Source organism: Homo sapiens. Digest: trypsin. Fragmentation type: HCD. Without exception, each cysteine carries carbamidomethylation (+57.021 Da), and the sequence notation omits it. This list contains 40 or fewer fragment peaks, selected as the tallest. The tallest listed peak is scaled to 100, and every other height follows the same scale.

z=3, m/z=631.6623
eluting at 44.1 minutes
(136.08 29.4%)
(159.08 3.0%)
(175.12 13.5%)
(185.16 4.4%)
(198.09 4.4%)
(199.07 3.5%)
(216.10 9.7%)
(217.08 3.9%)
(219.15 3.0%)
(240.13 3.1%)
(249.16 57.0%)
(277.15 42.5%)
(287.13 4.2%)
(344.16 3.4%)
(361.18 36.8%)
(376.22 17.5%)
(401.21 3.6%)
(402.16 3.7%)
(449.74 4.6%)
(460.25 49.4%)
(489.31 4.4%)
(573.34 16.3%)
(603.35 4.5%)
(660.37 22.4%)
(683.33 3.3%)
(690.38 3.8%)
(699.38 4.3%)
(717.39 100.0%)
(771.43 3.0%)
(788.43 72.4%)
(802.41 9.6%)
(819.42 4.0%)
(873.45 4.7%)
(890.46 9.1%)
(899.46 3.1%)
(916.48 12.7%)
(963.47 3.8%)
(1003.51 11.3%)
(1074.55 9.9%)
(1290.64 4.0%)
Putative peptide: YIVLNSQ(+0.98)ASQAGSLVGER - secure, 98%
Theoretical neutral mass: 1891.9640 Da
Share of listed intensity explained: 93%
Cleavages seen: 15 of 17
Taxon: Homo sapiens
Observed mass: 1891.965 Da
Residues whose order the peaks leave open: Y1-I2, G16-E17
Labelled peaks:
| m/z | ion |
|---|---|
| 175.12 | y1 |
| 361.18 | y3 |
| 460.25 | y4 |
| 573.34 | y5 |
| 660.37 | y6 |
| 717.39 | y7 |
| 788.43 | y8 |
| 916.48 | y9 |
| 1003.51 | y10 |
| 1074.55 | y11 |
| 277.15 | b2 |
| 376.22 | b3 |
| 489.31 | b4 |
| 603.35 | b5 |
| 690.38 | b6 |
| 819.42 | b7 |
| 890.46 | b8 |
| 287.13 | y2-NH3 |
| 344.16 | y3-NH3 |
| 699.38 | y7-H2O |
| 899.46 | y9-NH3 |
| 449.74 | y9-H2O++ |
| 249.16 | a2 |
| 159.08 | int AS |
| 198.09 | int SQ-H2O |
| 199.07 | int SQ(+0.98)-H2O |
| 216.10 | int SQ |
| 217.08 | int SQ(+0.98) |
| 402.16 | int NSQ(+0.98)A |
| 136.08 | immonium Y |